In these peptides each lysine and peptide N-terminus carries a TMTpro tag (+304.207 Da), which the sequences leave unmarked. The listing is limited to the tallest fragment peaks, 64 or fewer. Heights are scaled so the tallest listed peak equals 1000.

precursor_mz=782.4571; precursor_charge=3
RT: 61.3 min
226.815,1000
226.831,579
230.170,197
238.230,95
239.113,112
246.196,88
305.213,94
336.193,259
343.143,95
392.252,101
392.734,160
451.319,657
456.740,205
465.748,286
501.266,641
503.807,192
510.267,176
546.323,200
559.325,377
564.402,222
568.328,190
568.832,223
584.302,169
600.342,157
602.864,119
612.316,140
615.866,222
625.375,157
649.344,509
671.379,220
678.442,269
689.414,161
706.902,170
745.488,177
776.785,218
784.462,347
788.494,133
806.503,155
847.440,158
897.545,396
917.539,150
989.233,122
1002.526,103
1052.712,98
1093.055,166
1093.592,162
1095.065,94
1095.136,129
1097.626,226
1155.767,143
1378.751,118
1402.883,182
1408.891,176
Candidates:
1) TGHALLHTLYQQNLK	secure, 99%
Molecular formula: C94[13C]14H175N25[15N]4O28
Precursor mass error: -0.8 ppm
Intensity explained: 39%
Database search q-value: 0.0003
Measured neutral mass: 2344.349 Da
Assignments: 305.213: whole tag | 336.193: b4²⁺ | 392.734: b5²⁺ | 451.319: y1 | 559.325: b8-H2O²⁺ | 564.402: y2 | 568.328: b8²⁺ | 568.832: b8²⁺ 13C | 600.342: b3 | 615.866: b9-H2O²⁺ | 671.379: b4 | 678.442: y3 | 776.785: parent-NH3³⁺ | 784.462: b5 | 788.494: y4-H2O | 806.503: y4 | 897.545: b6 | 917.539: y5-NH3 | 1097.626: y6

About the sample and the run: Proteolytic enzyme: trypsin. Tandem mass spectra were obtained on Orbitrap Fusion Lumos.